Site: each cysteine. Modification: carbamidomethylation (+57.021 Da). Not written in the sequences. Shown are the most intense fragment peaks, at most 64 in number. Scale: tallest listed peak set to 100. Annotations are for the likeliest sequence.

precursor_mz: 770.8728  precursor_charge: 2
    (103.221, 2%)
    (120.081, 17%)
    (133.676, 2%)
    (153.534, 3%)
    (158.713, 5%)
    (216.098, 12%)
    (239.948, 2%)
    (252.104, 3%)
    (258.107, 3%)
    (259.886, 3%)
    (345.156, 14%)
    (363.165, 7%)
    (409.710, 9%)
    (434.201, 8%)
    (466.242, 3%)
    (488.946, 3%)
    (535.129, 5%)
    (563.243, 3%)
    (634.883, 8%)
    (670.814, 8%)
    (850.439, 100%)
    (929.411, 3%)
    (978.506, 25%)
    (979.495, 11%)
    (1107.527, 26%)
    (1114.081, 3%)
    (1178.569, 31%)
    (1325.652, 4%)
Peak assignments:
  466.24 y4
  850.44 y8
  978.51 y9
  1107.53 y10
  1178.57 y11
  1325.65 y12
  216.10 b2
  363.17 b3
  434.20 b4
  563.24 b5
  345.16 b3-H2O
  258.11 internal EQ
  120.08 immonium F
Hits:
1. NTFAEQPSTVGYAR (fairly confident)
Mods: none; Formula: C67H101N19O23; Mass error: -0.5 ppm; Explained intensity: 78%; Backbone bonds with an ion: 6 of 13; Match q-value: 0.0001; Protein match: Mitochondrial 2-oxodicarboxylate carrier (SLC25A21, Q9BQT8); Position in protein: 142-155; Measured neutral mass: 1539.731 Da; Residues whose order the peaks leave open: N1-T2, P7-V10, G11-R14

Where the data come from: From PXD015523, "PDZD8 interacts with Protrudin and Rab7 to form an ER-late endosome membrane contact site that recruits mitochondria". Source species: Homo sapiens. The digesting enzyme was trypsin. Recorded on Q Exactive Plus. The peak lists were processed by MaxQuant, which moves fragments of known charge to their 1+ m/z.